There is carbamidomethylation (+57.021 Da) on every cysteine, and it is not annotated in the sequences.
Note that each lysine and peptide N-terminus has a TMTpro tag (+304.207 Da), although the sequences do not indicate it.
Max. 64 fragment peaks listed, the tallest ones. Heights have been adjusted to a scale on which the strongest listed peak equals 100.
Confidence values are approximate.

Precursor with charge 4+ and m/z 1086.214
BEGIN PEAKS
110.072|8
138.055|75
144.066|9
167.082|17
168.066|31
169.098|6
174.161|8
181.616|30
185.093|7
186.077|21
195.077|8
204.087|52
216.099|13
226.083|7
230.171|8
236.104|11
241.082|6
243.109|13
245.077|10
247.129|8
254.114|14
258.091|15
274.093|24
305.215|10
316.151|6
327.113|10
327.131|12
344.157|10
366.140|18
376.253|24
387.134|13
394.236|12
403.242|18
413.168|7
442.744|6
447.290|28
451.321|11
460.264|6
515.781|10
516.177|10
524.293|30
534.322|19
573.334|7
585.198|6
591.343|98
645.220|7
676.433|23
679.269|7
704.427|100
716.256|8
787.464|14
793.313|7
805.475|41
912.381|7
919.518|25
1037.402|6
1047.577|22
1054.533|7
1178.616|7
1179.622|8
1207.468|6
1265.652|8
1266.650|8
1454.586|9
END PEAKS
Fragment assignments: y2+ +LD at 247.129 | y8+ at 912.381 | b1+ +A at 376.253 | b2+ +A at 447.290 | b3+ +S at 534.322 | b4+ +G at 591.343 | b5+ +I at 704.427 | b6+ +T at 805.475 | b7+ +N at 919.518 | b8+ +Q at 1047.577 | b9+ +M at 1178.616 | b10+ +S at 1265.652 | b4-H2O+ at 573.334 | b6-H2O+ at 787.464 | a5+ at 676.433 | int. ASG at 216.099 | int. SID at 316.151 | int. TNQ at 344.157 | int. PCE at 387.134 | int. PAED at 413.168 | int. PCEE at 516.177 | int. PCEEE at 645.220 | int. PAEDEH at 679.269 | int. PCEEEA at 716.256 | immonium H at 110.072 | intact tag at 305.215 | b9+ M+1 at 1179.622 | b10+ M+1 at 1266.650
Shortlist:
* AASGITNQMSIDELS[Phospho]PCEEEAPSSPAEDEHNQN[Deamidated]GNLD | 0.60
* AASGITNQMSIDELS[Phospho]PCEEEAPSSPAEDEHN[Deamidated]QNGNLD | 0.10
* AASGITNQMSIDELS[Phospho]PCEEEAPSSPAEDEHNQNGN[Deamidated]LD | 0.10
Taxon: Mus musculus | Neutral mass: 4340.827 Da

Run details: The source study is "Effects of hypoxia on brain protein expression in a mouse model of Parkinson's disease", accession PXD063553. The sample is from Mus musculus. The study tests whether chronic continuous hypoxia (11% oxygen) prevents neurodegeneration in a mouse Parkinson's disease model made by intrastriatal injection of alpha-synuclein preformed fibrils, with alpha-synuclein monomer as the control. Substantia nigra proteomes and phosphoproteomes from four groups (monomer or fibril injection, each under normoxia or hypoxia) were quantified by TMTpro multiplexing. Conditions of this sample: strain: C57BL/6J; material: substantia nigra; extract: phosphopeptide enrichment (Fe-NTA); method: TMTpro multiplex, Orbitrap LC-MS/MS; mixed conditions: alpha-synuclein monomer or preformed fibril injection, normoxia (21% oxygen) or hypoxia (11% oxygen). The protease used was trypsin. Fragmentation technique: HCD.